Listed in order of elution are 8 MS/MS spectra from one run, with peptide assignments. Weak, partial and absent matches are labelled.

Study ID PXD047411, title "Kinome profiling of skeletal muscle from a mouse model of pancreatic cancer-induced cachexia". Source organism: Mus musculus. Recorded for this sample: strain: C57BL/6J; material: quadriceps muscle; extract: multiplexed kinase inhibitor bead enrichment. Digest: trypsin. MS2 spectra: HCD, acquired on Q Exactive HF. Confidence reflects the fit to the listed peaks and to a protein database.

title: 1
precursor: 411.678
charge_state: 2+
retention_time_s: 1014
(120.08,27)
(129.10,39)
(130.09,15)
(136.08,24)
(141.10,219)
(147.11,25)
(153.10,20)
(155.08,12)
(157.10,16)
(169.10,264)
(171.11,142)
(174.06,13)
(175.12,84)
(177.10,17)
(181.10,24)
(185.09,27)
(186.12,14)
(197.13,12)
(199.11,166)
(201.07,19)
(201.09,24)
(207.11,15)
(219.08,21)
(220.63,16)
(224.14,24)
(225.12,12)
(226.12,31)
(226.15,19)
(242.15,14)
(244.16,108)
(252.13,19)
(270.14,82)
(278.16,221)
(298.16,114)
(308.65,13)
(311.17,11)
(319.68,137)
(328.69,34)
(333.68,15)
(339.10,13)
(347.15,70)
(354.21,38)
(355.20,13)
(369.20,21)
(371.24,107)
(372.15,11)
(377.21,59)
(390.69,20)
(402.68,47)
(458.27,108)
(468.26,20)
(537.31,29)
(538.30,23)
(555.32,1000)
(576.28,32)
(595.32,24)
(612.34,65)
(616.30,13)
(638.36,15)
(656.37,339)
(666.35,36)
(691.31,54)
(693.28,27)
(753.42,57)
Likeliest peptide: MDGSGMPK, likely, 75%; something else, long shot, 25%
Peak labels: {"244.16": "y2", "691.31": "y7", "402.68": "parent-H2O++", "129.10": "y1-H2O", "576.28": "y6", "147.11": "y1", "219.08": "a2", "226.15": "y2-H2O", "130.09": "y1-NH3"}

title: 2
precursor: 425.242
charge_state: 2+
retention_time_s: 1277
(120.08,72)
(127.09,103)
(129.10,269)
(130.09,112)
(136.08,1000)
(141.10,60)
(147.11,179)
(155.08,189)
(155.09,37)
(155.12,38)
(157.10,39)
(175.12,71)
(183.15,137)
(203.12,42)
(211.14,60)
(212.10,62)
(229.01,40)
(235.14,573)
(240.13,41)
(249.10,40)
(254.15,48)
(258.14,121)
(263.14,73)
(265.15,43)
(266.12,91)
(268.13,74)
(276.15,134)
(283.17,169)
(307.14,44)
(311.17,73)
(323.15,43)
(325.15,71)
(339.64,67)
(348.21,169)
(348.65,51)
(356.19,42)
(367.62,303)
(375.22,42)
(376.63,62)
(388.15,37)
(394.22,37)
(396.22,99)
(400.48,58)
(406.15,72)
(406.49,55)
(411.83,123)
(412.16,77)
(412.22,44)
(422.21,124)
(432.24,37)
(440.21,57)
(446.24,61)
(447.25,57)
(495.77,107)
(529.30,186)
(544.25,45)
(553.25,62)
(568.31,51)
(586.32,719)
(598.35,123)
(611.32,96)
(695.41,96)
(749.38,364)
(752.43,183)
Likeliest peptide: PGPPTGPVK, likely, 75%; something else, long shot, 25%
Peak labels: {"129.10": "y1-H2O", "155.08": "b2", "752.43": "y8", "147.11": "y1", "348.21": "y7++", "598.35": "y6", "130.09": "y1-NH3", "127.09": "a2", "695.41": "y7"}

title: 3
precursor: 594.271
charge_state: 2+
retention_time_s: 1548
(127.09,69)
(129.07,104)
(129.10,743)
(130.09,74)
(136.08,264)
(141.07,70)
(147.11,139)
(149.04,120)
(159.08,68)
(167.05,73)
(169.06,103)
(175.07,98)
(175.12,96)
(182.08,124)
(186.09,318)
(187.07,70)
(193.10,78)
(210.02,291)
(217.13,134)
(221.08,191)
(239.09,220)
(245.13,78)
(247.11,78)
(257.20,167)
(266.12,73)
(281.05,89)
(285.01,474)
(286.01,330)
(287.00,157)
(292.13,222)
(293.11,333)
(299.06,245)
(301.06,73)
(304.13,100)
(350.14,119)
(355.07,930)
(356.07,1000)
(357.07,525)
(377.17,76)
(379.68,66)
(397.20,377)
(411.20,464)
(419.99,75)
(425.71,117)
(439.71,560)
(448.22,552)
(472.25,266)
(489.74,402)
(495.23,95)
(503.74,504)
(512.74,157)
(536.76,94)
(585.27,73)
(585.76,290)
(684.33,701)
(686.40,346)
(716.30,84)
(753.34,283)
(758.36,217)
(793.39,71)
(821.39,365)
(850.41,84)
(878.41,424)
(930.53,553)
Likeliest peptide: DSLRPDHGQY, near certain, 99%
Elemental formula: C50H74N16O18 | Calculated mass: 1186.5367 Da | Matched intensity: 33%
Peak labels: {"684.33": "b6", "439.71": "b8++", "503.74": "b9++", "411.20": "b7++", "878.41": "b8", "821.39": "b7", "293.11": "y2-NH3", "585.76": "parent-NH3++", "472.25": "b4", "136.08": "imm Y", "292.13": "y2-H2O", "182.08": "y1", "350.14": "y3-NH3", "175.07": "a2", "495.23": "b9-NH3++", "536.76": "y9++", "850.41": "a8", "716.30": "y6", "585.27": "parent-H2O++", "793.39": "a7"}

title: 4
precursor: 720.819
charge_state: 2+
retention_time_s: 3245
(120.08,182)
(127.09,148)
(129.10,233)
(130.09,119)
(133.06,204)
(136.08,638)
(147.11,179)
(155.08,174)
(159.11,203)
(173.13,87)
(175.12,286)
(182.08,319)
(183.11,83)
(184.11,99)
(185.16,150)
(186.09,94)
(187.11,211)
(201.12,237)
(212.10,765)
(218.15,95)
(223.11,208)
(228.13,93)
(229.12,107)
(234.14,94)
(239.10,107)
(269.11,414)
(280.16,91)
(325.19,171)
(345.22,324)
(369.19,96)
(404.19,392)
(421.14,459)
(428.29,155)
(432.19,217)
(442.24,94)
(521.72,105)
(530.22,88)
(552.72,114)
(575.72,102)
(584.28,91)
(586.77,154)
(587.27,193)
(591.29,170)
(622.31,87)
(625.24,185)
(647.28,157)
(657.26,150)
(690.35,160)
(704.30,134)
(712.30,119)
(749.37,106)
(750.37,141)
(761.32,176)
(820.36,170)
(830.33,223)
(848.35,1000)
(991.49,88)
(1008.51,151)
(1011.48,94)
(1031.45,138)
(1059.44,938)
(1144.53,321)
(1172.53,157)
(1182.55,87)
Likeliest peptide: RPDYDGGSPNLSY, near certain, 99%
Elemental formula: C62H89N17O23 | Calculated mass: 1439.6317 Da | Matched intensity: 42%
Peak labels: {"848.35": "b8", "1059.44": "b10", "136.08": "imm Y", "269.11": "y2", "1144.53": "a11", "182.08": "y1", "830.33": "b8-H2O", "587.27": "b11++ isotope", "761.32": "b7", "325.19": "internal PNL", "820.36": "a8", "1172.53": "b11", "647.28": "b5", "586.77": "b11++", "1031.45": "a10", "704.30": "b6", "712.30": "parent-NH3++", "369.19": "b3", "530.22": "b10++"}

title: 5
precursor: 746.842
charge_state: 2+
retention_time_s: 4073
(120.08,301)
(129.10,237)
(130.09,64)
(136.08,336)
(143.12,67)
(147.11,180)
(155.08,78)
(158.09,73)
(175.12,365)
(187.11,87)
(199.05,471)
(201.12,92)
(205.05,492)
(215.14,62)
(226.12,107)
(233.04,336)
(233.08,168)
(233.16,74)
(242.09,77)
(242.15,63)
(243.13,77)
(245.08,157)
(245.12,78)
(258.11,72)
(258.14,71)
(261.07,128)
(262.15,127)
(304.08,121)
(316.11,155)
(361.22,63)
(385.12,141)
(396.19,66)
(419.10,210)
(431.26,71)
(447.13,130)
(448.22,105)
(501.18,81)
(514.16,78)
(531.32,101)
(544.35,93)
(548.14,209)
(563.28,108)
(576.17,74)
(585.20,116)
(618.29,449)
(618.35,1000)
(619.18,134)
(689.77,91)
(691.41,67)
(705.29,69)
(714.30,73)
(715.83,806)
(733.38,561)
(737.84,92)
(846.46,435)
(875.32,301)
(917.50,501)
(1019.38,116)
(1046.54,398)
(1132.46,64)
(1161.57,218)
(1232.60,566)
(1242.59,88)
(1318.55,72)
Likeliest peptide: no peptide assigned

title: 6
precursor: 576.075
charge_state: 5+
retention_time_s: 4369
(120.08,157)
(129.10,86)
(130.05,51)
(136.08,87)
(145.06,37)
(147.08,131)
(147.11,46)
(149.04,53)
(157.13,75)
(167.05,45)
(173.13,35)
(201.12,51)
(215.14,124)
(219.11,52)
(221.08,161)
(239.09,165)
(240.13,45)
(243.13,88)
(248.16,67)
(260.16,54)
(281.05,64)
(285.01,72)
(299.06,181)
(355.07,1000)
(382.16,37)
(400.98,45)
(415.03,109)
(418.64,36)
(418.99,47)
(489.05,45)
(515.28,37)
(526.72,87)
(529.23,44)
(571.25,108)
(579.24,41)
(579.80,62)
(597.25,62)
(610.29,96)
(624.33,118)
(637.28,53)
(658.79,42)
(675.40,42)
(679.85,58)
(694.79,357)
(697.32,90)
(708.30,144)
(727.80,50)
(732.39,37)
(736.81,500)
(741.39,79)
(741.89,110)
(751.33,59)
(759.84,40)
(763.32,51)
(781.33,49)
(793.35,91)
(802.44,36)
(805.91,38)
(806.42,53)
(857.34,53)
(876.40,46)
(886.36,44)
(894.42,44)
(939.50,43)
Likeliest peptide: ALQEAHQQTLDDLQAEEDKVNTLTK with a calcium ion in place of two protons (+37.947 Da) (unlocalised), toss-up, 40%; something else, toss-up, 60%
Peak labels: {"694.79": "b12++", "624.33": "y11++", "129.10": "y1-H2O", "157.13": "a2", "248.16": "y2", "579.80": "y10-H2O++", "751.33": "b13++", "637.28": "b11++", "147.11": "y1", "675.40": "y6", "515.28": "y9-H2O++"}

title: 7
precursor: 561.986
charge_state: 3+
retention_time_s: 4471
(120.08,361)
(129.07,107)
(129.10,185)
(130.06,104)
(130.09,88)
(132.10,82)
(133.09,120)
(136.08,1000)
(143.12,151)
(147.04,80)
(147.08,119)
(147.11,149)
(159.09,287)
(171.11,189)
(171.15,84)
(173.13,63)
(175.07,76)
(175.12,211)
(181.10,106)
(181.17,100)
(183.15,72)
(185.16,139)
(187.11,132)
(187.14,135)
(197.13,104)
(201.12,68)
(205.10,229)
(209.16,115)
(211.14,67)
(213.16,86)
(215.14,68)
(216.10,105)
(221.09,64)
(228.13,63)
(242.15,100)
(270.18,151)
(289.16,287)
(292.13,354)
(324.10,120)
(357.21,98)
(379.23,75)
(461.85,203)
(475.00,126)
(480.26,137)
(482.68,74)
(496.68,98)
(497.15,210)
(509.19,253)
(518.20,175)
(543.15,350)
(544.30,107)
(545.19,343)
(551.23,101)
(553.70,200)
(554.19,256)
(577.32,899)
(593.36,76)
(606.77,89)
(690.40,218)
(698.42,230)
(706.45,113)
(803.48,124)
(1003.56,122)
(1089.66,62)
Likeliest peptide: SSNPPLATILIPPHAR, very likely, 90%
Elemental formula: C76H126N22O21 | Calculated mass: 1682.9468 Da | Matched intensity: 23%
Peak labels: {"577.32": "y5", "289.16": "y5++", "698.42": "y13++", "690.40": "y6", "175.12": "y1", "480.26": "y4", "803.48": "y7", "147.08": "a2", "175.07": "b2", "593.36": "internal PPLATI", "379.23": "internal PPLA"}

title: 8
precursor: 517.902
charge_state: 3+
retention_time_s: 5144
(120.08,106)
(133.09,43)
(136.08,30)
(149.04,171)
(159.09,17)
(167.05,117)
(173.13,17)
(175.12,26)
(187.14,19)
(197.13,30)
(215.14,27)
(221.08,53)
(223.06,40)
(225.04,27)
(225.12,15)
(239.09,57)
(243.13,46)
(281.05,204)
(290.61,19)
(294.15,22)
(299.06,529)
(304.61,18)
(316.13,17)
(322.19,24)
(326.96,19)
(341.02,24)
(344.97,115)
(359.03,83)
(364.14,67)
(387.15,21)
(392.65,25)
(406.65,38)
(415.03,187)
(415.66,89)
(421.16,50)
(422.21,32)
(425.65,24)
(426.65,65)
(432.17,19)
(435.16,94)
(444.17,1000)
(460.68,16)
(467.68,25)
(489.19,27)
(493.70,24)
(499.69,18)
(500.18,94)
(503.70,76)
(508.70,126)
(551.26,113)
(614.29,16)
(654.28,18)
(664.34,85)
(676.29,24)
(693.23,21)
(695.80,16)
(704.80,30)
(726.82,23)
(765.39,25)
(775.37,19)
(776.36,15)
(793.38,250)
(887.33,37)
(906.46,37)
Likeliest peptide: VTGLTEGLEYEFR with a calcium ion in place of two protons (+37.947 Da) (unlocalised), long shot, 35%; something else, likely, 65%
Peak labels: {"120.08": "imm F", "136.08": "imm Y", "175.12": "y1", "676.29": "y11++", "322.19": "y2", "726.82": "y12++", "173.13": "a2", "614.29": "y4"}